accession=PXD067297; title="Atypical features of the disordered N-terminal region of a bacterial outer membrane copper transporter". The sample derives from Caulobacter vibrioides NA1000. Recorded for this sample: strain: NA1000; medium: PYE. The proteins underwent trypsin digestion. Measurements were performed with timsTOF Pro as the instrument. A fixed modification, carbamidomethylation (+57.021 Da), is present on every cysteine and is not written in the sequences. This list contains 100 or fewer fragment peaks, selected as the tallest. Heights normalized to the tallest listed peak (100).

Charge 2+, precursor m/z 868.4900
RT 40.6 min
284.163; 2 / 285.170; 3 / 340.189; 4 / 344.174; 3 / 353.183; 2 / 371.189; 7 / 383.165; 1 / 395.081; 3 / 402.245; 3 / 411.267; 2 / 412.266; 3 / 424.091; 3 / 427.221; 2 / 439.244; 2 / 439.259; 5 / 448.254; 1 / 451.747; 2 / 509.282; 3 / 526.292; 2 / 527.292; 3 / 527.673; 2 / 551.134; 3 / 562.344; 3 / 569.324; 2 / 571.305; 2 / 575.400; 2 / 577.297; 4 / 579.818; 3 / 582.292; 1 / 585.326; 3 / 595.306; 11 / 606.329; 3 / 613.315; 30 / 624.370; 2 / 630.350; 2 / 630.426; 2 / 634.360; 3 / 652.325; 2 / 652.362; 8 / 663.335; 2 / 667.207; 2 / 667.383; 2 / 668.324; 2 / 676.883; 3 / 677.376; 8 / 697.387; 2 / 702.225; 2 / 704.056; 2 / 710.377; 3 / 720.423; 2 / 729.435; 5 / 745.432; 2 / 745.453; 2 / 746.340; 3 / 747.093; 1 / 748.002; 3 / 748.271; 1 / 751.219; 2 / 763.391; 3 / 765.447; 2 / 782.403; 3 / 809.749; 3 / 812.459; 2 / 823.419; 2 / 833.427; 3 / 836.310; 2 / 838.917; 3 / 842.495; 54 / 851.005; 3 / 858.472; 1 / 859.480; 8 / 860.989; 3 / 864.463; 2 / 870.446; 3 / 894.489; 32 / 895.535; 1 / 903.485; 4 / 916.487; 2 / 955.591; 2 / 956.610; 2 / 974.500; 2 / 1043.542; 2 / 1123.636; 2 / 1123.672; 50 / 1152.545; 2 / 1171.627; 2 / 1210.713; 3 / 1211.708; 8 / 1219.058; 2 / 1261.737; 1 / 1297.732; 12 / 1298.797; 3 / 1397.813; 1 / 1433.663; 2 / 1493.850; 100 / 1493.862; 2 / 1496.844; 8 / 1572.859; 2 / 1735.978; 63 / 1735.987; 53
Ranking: {"LEPVSSPAIPN[+0.9840]GTLVIK": "90%"}
Modifications: deamidation on N11
Molecular formula: C79H134N18O25
Error: -6.5 ppm
Intensity explained: 44%
Cleavages seen: 10 of 16
Source protein: Imidazolonepropionase related amidohydrolase (CCNA_02051, A0A0H3C8U8)
Residues: 30-46
Neutral mass: 1734.965 Da
Peak labels: 284.163 (int PVS), 340.189 (b3), 439.259 (b4), 526.292 (b5), 562.344 (y11 2+), 585.326 (a6), 595.306 (b6-H2O), 613.315 (b6), 630.426 (y6), 710.377 (b7), 745.453 (y7), 763.391 (b8-H2O), 842.495 (y8), 859.480 (parent-H2O 2+), 894.489 (b9), 955.591 (y9), 1123.672 (y11), 1210.713 (y12), 1297.732 (y13), 1493.862 (y15), 1572.859 (b16-NH3), 1735.987 (parent)